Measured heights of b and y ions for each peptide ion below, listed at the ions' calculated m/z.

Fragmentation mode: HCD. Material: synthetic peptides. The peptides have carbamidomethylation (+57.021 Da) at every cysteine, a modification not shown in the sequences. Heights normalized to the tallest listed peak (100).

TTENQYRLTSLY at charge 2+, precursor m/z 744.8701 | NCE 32
182.081 100 y1
203.103 90 b2
295.165 65 y2
332.145 11 b3
382.197 8 y3
446.188 14 b4
447.209 20 b7^2+
483.245 4 y4
503.751 15 b8^2+
522.280 3 y8^2+
554.275 16 b9^2+
574.247 17 b5
596.329 3 y5
597.791 12 b10^2+
737.310 4 b6
752.430 67 y6
893.411 48 b7
915.493 95 y7
1006.495 32 b8
1043.552 51 y8
1107.543 46 b9
1157.595 84 y9
1194.575 72 b10
1286.638 68 y10
1307.659 18 b11
1387.685 4 y11

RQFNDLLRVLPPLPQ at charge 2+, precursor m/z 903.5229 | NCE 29
147.076 12 y1
244.129 52 y2
285.167 3 b2
522.291 3 b8^2+
546.278 5 b4
551.319 82 y5
628.367 12 b10^2+
661.305 100 b5
676.893 9 b11^2+
725.420 5 b12^2+
781.962 44 b13^2+
830.488 15 b14^2+
1032.656 4 y9
1145.740 81 y10
1255.727 19 b10
1260.767 6 y11
1649.937 13 y14

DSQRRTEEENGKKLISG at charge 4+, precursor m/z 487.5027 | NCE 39
163.071 100 y2
203.066 5 b2
322.167 6 b5^2+
372.691 2 b6^2+
408.751 2 y8^2+
437.212 21 b7^2+
501.734 40 b8^2+
517.334 5 y5
520.257 22 b13^3+
539.629 3 y14^3+
557.952 63 b14^3+
566.255 50 b9^2+
595.646 16 b15^3+
623.276 21 b10^2+
651.787 21 b11^2+
715.835 76 b12^2+
779.882 22 b13^2+
836.424 6 b14^2+

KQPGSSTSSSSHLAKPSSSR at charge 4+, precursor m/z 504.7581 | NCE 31
175.119 15 y1
257.161 13 b2
267.138 15 y5^2+
386.207 4 y11^3+
415.218 4 y12^3+
423.246 8 y8^2+
436.215 10 y4
444.229 10 y13^3+
477.911 3 y14^3+
491.775 16 y9^2+
498.267 7 b5
506.922 4 y15^3+
533.268 59 y5
535.291 10 y10^2+
578.807 23 y11^2+
585.299 9 b6
587.290 100 y18^3+
622.323 53 y12^2+
661.363 16 y6
665.839 76 y13^2+
686.347 3 b7
732.400 26 y7
759.879 12 y15^2+
803.395 13 y16^2+
831.906 30 y17^2+
845.484 12 y8

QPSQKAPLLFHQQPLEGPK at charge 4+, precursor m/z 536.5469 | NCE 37
147.113 17 y1
244.166 26 y2
301.187 64 y3
313.151 17 b3
320.687 11 y6^2+
430.230 21 y4
501.940 9 b13^3+
501.949 9 y13^3+
517.275 54 y9^2+
543.314 16 y5
590.809 29 y10^2+
640.366 100 y6
647.351 29 y11^2+
688.378 4 b12^2+
703.893 29 y12^2+
752.407 51 b13^2+
752.420 51 y13^2+
768.425 15 y7
787.938 7 y14^2+
896.484 35 y8
1033.542 29 y9
1180.611 16 y10
1293.695 3 y11

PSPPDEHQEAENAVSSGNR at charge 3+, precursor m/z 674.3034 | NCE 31
175.119 9 y1
185.092 44 b2
433.215 11 y4
509.217 7 b9^2+
520.247 75 y5
544.736 11 b10^2+
619.316 53 y6
690.353 17 y7
804.396 31 y8
870.383 50 y16^2+
918.909 100 y17^2+
933.438 21 y9
962.425 26 y18^2+
1004.476 24 y10
1133.518 13 y11

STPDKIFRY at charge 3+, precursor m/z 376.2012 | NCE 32
182.081 13 y1
189.087 35 b2
338.182 11 y2
363.719 14 y5^2+
421.232 18 y6^2+
469.758 37 y7^2+
485.251 89 y3
598.335 92 y4
726.430 84 y5
841.457 100 y6

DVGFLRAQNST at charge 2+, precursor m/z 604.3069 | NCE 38
120.066 17 y1
207.098 14 y2
215.103 52 b2
272.124 40 b3
321.140 2 y3
419.193 5 b4
449.199 1 y4
520.236 1 y5
532.277 1 b5
676.337 20 y6
688.378 14 b6
759.415 10 b7
789.421 43 y7
887.473 16 b8
936.490 13 y8
993.511 100 y9
1001.516 14 b9
1088.548 1 b10

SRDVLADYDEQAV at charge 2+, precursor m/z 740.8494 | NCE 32
118.086 20 y1
189.123 31 y2
244.140 4 b2
317.182 7 y3
321.682 1 b6^2+
359.167 9 b3
379.196 4 b7^2+
446.225 1 y4
458.236 19 b4
460.727 5 b8^2+
518.241 10 b9^2+
571.320 50 b5
582.762 8 b10^2+
642.357 52 b6
646.791 2 b11^2+
682.310 16 b12^2+
757.384 100 b7
920.447 37 b8
1035.474 80 b9
1164.517 50 b10
1292.575 22 b11
1363.612 4 b12

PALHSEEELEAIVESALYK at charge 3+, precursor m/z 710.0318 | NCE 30
147.113 4 y1
169.097 8 b2
282.181 19 b3
291.168 2 y5^2+
310.176 5 y2
382.682 2 b7^2+
405.224 2 y7^2+
419.240 2 b4
447.204 12 b8^2+
503.746 10 b9^2+
568.267 22 b10^2+
581.329 9 y5
603.786 15 b11^2+
660.328 2 b12^2+
710.372 100 y6
764.357 2 b7
809.440 28 y7
893.400 13 b8
922.524 10 y8
993.562 9 y9
1006.484 6 b9
1122.604 3 y10
1135.527 6 b10
1206.564 9 b11

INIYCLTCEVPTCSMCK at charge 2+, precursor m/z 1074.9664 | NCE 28
147.113 1 y1
228.134 38 b2
307.143 8 y2
341.218 23 b3
438.184 5 y3
504.282 5 b4
525.216 7 y4
664.312 8 b5
685.247 6 y5
777.396 6 b6
786.294 3 y6
823.329 1 y13^2+
878.444 4 b7
883.347 100 y7
904.861 1 y14^2+
982.415 12 y8
1038.475 2 b8
1111.458 8 y9
1167.517 4 b9
1266.586 5 b10
1271.489 15 y10
1372.536 17 y11
1485.620 7 y12
1645.651 4 y13

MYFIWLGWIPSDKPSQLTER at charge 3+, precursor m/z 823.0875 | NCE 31
175.119 13 y1
295.111 75 b2
442.180 61 b3
555.264 12 b4
629.325 98 y11^2+
685.867 22 y12^2+
741.343 13 b5
778.907 8 y13^2+
807.418 68 y14^2+
830.437 39 y7
854.427 9 b6
863.960 39 y15^2+
956.999 46 y16^2+
958.532 23 y8
1013.541 25 y17^2+
1073.559 9 y9
1087.076 17 y18^2+
1257.643 100 y11